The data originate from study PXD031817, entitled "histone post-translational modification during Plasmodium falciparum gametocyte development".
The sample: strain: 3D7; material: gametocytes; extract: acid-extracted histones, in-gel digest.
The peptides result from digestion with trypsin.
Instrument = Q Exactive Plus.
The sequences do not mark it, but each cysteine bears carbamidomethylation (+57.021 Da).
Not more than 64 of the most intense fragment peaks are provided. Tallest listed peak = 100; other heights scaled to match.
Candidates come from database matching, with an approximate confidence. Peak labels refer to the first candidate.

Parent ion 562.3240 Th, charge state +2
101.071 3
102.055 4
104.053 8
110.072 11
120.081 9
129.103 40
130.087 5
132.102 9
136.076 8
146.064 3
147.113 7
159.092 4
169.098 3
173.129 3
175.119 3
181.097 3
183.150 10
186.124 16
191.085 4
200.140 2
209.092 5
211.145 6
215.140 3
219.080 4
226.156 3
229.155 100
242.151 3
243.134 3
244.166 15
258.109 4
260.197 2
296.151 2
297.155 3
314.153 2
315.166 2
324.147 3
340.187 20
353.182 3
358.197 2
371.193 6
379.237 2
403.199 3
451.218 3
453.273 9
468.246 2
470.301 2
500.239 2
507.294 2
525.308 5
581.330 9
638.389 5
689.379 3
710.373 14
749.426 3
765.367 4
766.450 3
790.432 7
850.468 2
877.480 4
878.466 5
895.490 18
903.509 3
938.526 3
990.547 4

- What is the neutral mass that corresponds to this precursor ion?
  From (m/z − 1.00728) × 2 we get 1122.633 Da.

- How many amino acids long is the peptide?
  Peptide length = 10 residues.

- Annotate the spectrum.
  y1 +I 132.102, y2 +P 229.155, y3 +E 358.197, y8 938.526, b2 +GK 186.124, b5 +PLE 525.308, b6 +L 638.389, b7 +Q 766.450, b8 +E 895.490, y2-H2O 211.145, y3-H2O 340.187, y4-H2O 468.246, y5-H2O 581.330, y6-H2O 710.373, b2-NH3 169.098, b4-NH3 379.237, b5-H2O 507.294, b7-NH3 749.426, b8-H2O 877.480, b8-NH3 878.466, int(LE-CO) 215.140, int(KP) 226.156, int(LQ) 242.151, int(LE) 243.134, int(QE) 258.109, int(ELQ-H2O) 353.182, int(ELQ) 371.193, int(PLEL) 453.273, int(ELQE) 500.239, Q immonium 101.071, E immonium 102.055

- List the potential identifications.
  GKPLELQEPI
Confidence: near certain

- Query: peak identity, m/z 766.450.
  m/z 766.450: b7, the first 7 residues (GKPLELQ), charge 1+.